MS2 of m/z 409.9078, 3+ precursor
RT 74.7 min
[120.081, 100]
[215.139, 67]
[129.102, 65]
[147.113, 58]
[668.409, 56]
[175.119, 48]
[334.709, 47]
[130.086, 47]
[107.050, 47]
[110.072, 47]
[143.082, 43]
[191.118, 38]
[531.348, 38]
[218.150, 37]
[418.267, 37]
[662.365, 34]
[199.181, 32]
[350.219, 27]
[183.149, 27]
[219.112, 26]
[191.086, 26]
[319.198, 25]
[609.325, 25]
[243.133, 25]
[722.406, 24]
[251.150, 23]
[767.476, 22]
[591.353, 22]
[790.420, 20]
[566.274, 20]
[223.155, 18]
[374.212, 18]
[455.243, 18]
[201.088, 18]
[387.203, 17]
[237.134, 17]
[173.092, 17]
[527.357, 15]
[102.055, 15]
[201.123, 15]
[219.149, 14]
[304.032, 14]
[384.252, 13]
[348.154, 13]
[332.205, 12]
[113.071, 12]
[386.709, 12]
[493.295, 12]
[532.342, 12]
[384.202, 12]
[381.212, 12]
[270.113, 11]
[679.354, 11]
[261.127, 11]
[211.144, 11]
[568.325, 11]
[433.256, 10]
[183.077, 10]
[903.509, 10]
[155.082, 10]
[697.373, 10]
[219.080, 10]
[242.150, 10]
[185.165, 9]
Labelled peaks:
147.113,y1+
218.150,y2+
319.198,y3+
418.267,y4+
531.348,y5+
668.409,y6+
334.709,y6++
767.476,y7+
493.295,y9++
243.133,b2+
697.373,b6+
129.102,y1-H2O+
130.086,y1-NH3+
201.123,y2-NH3+
679.354,b6-H2O+
215.139,a2+
155.082,int. TA-H2O
173.092,int. TA
183.077,int. EA-H2O
191.118,int. AF-CO
201.088,int. EA
219.112,int. AF
223.155,int. HI-CO
237.134,int. VH
251.150,int. HI
348.154,int. EAF
350.219,int. VHI
384.202,int. FVH
455.243,int. AFVH
102.055,E immonium
110.072,H immonium
120.081,F immonium
Peptide: LEAFVHIVTAK (0.99)
Modifications: none; Molecular formula: C58H94N14O15; Theoretical neutral mass: 1226.7023 Da; Error: -0.6 ppm; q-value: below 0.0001; Source protein: Cell division protein FtsA (ftsA, A0ABN0B8A8); Location: 154-164; Neutral mass: 1226.702 Da; Residues the ladder does not order: L1-E2, A3-F4

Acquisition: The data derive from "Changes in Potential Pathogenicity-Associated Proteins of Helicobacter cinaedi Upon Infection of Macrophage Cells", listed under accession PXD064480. The biological source of the sample is Helicobacter cinaedi CCUG 18818 = ATCC BAA-847. Experimental condition: strain: ATCC BAA-847. Enzyme used for proteolysis: trypsin. Spectrometer: Q Exactive HF.